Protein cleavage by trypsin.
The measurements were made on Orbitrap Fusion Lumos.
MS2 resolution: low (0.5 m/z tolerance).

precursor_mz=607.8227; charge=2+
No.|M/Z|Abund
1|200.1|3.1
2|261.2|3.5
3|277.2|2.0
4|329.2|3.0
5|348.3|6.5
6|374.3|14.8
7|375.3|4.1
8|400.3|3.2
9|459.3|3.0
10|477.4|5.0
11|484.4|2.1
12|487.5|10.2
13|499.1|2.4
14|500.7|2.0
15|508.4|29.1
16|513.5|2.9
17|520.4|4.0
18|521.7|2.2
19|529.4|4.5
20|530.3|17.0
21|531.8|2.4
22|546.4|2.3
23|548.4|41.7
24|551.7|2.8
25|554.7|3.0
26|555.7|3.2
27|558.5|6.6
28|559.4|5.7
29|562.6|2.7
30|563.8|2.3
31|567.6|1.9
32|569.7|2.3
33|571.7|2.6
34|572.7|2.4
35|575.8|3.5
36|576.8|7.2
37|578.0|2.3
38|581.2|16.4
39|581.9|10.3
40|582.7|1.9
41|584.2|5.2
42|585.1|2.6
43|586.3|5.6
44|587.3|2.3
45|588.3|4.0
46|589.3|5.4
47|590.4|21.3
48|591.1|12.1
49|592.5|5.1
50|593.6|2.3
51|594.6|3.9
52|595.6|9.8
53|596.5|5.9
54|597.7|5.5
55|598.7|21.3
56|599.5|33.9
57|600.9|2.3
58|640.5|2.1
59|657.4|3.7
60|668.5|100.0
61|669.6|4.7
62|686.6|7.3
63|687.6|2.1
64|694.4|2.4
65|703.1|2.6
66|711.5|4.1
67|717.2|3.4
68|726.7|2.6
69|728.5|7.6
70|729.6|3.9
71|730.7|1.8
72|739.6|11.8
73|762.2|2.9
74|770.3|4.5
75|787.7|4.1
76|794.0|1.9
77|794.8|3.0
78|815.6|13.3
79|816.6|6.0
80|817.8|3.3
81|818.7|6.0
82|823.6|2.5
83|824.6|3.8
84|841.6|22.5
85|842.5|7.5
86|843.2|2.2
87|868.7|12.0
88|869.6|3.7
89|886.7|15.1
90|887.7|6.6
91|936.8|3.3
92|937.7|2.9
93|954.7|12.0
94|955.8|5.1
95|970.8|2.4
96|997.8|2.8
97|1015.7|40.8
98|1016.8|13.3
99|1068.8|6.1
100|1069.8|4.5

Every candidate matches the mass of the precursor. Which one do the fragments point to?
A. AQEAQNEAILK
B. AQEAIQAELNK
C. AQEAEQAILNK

Option C. b and y ions matched to peaks: 12 for A, 14 for B and 19 for C.

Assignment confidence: very high, 99%
Fragment assignments: 1015.7 [y9]; 508.4 [y9^2]; 841.6 [b8]; 598.7 [precursor-H2O^2]; 886.7 [y8]; 374.3 [y3]; 815.6 [y7]; 1016.8 [y9 iso1]; 954.7 [b9]; 868.7 [y8-H2O]; 487.5 [y4]; 728.5 [b7]; 842.5 [b8 iso1]; 686.6 [y6]; 887.7 [y8 iso1]; 558.5 [y5]; 816.6 [y7 iso1]; 955.8 [b9 iso1]; 529.4 [b5]; 711.5 [b7-NH3]; 375.3 [y3 iso1]; 729.6 [b7 iso1]; 824.6 [b8-NH3]; 657.4 [b6]; 400.3 [b4]; 640.5 [b6-NH3]; 687.6 [y6 iso1]